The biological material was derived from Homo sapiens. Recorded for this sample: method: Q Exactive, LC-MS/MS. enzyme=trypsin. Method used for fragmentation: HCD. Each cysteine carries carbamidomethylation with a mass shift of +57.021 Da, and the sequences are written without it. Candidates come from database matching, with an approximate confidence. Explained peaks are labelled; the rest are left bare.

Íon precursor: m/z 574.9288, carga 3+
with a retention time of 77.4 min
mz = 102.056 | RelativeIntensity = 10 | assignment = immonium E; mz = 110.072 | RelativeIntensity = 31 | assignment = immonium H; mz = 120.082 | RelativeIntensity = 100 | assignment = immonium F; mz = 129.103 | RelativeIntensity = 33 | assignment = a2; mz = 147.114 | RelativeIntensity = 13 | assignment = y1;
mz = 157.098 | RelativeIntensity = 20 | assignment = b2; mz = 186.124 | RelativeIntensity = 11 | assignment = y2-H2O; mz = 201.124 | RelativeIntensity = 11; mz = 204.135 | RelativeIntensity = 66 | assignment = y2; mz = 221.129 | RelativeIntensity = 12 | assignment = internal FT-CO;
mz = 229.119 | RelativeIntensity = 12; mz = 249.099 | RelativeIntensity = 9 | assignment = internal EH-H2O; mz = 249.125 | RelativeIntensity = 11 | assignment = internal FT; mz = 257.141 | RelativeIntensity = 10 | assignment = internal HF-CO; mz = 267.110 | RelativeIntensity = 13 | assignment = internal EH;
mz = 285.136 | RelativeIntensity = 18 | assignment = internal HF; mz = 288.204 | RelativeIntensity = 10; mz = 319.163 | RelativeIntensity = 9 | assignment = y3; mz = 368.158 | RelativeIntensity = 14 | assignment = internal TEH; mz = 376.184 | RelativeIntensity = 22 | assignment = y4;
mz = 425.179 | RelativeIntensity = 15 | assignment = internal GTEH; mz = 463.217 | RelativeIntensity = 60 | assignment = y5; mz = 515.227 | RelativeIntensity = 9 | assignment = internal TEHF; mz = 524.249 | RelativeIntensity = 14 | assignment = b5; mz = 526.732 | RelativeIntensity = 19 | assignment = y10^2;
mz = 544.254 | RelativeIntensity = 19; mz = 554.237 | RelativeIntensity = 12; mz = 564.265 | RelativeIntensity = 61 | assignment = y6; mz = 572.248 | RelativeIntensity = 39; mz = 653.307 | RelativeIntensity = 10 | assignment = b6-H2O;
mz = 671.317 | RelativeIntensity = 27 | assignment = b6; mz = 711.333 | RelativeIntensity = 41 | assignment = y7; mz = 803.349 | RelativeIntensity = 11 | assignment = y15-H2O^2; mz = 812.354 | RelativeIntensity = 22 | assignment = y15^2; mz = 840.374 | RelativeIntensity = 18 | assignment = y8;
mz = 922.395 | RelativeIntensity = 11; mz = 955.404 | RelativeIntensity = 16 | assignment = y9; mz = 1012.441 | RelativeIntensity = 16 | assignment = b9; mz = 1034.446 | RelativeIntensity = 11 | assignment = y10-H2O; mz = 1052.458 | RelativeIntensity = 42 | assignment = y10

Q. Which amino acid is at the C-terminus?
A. K (lysine).

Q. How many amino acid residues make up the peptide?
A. 16 residues.

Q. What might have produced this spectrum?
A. VGTEHFPN[Deamidated]EFTSGDGK (secure)

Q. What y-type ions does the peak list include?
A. y1, y2, y3, y4, y5, y6, y7, y8, y9, y10 and y15.